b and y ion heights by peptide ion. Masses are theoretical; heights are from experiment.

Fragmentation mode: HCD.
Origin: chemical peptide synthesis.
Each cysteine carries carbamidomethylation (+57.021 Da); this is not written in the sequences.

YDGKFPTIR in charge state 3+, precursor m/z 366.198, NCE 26
[175.119,9.0] [y1+]
[243.655,11.0] [y4++]
[279.098,5.0] [b2+]
[288.203,7.0] [y2+]
[317.190,2.0] [y5++]
[381.237,4.0] [y6++]
[389.251,17.0] [y3+]
[409.748,13.0] [y7++]
[467.261,32.0] [y8++]
[486.303,100.0] [y4+]
[611.282,3.0] [b5+]
[633.372,58.0] [y5+]

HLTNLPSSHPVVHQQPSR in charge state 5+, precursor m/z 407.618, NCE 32
[175.119,23.0] [y1+]
[251.150,99.0] [b2+]
[290.166,15.0] [b5++]
[338.692,3.0] [b6++]
[352.198,11.0] [b3+]
[359.204,46.0] [y3+]
[376.694,29.0] [y6++]
[395.548,5.0] [y10+++]
[426.228,18.0] [y7++]
[453.569,6.0] [y12+++]
[466.241,100.0] [b4+]
[485.920,14.0] [y13+++]
[487.262,24.0] [y4+]
[524.288,55.0] [y9++]
[592.818,10.0] [y10++]
[615.321,42.0] [y5+]
[679.850,12.0] [y12++]
[752.380,35.0] [y6+]
[851.448,23.0] [y7+]
[950.517,5.0] [y8+]
[1047.569,36.0] [y9+]

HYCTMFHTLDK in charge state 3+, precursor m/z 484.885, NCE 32
[147.113,98.0] [y1+]
[262.140,58.0] [y2+]
[301.130,100.0] [b2+]
[307.169,30.0] [y5++]
[375.224,28.0] [y3+]
[380.703,14.0] [y6++]
[461.160,27.0] [b3+]
[476.271,90.0] [y4+]
[489.191,46.0] [b7++]
[496.747,8.0] [y8++]
[539.715,38.0] [b8++]
[562.208,77.0] [b4+]
[576.762,17.0] [y9++]
[613.330,65.0] [y5+]
[653.771,47.0] [b10++]
[658.294,9.0] [y10++]
[693.248,47.0] [b5+]
[760.399,48.0] [y6+]
[840.317,58.0] [b6+]
[891.439,22.0] [y7+]
[992.487,30.0] [y8+]